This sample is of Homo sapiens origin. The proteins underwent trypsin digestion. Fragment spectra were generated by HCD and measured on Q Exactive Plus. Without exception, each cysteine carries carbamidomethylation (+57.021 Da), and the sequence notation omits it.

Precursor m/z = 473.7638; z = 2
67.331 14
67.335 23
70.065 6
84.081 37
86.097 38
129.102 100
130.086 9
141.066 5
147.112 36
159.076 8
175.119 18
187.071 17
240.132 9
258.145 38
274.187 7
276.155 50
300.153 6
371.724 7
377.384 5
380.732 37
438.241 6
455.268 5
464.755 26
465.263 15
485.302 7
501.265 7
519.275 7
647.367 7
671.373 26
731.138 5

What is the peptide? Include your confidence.
ADLKKDEK
Confidence: 0.99

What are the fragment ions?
{"imm K-NH3": 84.081, "imm L/I": 86.097, "y(1)-H2O": 129.102, "y(1)-NH3": 130.086, "y(1)": 147.112, "a(2)": 159.076, "b(2)": 187.071, "y(2)-H2O": 258.145, "y(2)": 276.155, "b(3)": 300.153, "y(6)-H2O^2": 371.724, "y(6)^2": 380.732, "y(7)^2": 438.241, "parent-H2O^2": 464.755, "y(4)-H2O": 501.265, "y(4)": 519.275, "y(5)": 647.367, "b(6)": 671.373}

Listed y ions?
y1, y2, y4, y5, y6 and y7.

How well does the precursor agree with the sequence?
Theory gives m/z 473.7638; the error is then -0.1 ppm.